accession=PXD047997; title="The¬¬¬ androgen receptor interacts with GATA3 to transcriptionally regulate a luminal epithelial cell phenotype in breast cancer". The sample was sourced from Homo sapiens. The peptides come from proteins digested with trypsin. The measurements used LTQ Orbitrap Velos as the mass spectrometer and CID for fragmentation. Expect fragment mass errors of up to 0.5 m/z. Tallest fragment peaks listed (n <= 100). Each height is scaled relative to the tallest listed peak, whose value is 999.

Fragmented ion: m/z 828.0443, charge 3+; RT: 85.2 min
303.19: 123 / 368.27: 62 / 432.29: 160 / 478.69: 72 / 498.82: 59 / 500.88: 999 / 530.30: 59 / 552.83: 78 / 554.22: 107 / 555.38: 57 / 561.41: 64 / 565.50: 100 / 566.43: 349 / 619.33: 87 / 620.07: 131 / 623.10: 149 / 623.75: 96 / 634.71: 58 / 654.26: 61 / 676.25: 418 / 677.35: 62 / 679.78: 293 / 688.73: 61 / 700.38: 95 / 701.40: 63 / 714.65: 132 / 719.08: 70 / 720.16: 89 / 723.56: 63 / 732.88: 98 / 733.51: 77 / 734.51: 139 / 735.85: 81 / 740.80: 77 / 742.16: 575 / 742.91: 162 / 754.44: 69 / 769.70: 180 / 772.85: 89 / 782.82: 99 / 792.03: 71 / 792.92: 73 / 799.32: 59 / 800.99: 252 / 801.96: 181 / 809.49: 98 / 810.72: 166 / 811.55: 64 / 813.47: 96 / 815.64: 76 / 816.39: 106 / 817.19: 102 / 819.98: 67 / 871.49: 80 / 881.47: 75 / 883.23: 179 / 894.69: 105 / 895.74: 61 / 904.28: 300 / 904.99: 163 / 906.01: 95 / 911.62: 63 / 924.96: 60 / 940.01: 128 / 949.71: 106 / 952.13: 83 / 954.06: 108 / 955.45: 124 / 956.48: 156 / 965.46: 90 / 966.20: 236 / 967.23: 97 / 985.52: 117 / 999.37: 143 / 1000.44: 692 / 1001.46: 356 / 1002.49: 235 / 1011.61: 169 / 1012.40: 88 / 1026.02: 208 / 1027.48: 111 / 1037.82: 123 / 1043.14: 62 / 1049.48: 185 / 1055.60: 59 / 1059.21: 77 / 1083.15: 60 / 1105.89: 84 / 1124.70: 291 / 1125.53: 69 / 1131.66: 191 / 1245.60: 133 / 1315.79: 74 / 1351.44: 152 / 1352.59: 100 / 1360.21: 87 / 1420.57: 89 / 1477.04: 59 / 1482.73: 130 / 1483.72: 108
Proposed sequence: unknown
Observed mass: 2481.111 Da